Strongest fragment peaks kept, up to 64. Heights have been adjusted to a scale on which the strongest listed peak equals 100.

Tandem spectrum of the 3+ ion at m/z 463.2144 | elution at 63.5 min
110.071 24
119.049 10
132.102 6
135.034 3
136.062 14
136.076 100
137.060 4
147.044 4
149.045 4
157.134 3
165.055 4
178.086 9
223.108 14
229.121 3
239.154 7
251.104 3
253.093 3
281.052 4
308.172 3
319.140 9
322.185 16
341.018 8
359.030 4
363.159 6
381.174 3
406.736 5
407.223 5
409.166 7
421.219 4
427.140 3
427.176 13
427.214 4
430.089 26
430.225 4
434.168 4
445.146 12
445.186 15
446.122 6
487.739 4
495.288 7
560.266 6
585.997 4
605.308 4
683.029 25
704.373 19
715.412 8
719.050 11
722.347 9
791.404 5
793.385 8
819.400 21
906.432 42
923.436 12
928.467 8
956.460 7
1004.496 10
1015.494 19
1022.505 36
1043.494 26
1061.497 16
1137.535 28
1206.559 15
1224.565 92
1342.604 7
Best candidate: YSDVGRYIDHY
Reliability: very strong, 99%
Modified residues: none
Monoisotopic mass: 1386.6204 Da
Intensity explained: 44%
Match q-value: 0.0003
From protein: F-box only protein 3 (FBXO3, Q9UK99)
Residues: 83-93
Organism: Homo sapiens
Measured neutral mass: 1386.621 Da
Stretches of unproven order: G5-I8
Peak assignments:
imm. H	110.071
imm. Y	136.076
a2	223.108
ID internal	229.121
b2	251.104
DH internal	253.093
y2	319.140
y3	434.168
y9-H2O^2	560.266
y7	923.436
y8-H2O	1004.496
y8	1022.505
y9	1137.535
b10	1206.559
y10	1224.565

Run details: Sample source (organism): Homo sapiens. The sample: material: primary tumor tissue (rectum); clinical group: rectum adenocarcinoma; extract: HLA class I peptides (W6/32 immunoprecipitation). These are peptides measured without any protease digest. Data were collected on Orbitrap Ascend.